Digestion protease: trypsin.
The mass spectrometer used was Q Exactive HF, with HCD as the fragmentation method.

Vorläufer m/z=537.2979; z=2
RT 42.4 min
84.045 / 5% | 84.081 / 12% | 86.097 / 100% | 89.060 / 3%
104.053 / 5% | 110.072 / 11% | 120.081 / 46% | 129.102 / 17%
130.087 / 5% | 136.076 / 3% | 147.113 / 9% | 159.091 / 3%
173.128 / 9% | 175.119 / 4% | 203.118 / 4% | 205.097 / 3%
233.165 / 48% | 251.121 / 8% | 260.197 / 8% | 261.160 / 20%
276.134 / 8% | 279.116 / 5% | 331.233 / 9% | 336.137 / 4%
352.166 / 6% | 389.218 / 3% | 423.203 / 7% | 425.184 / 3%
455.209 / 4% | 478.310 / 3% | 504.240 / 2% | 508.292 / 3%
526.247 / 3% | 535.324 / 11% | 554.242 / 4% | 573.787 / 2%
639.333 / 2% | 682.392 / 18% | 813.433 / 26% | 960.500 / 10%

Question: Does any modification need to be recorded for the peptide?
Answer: The answer is no.

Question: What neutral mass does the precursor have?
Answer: 1072.581 Da, obtained as 2 × (m/z − 1.00728).

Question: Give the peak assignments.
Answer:
147.11 → y1
260.20 → y2
331.23 → y3
535.32 → y5
682.39 → y6
813.43 → y7
960.50 → y8
261.16 → b2
129.10 → y1-H2O
130.09 → y1-NH3
233.17 → a2
205.10 → internal-FG
251.12 → internal-FM-CO
276.13 → internal-GFA
279.12 → internal-FM
336.14 → internal-MFG
352.17 → internal-FGF
389.22 → internal-GFAL
423.20 → internal-FGFA
84.08 → imm K-NH3
86.10 → imm L/I
104.05 → imm M
120.08 → imm F

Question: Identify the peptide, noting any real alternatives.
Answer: IFMFGFALK
Estimated probability: 99%

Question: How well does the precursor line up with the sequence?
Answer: m/z calculated: 537.2963. Resulting error: +3.1 ppm.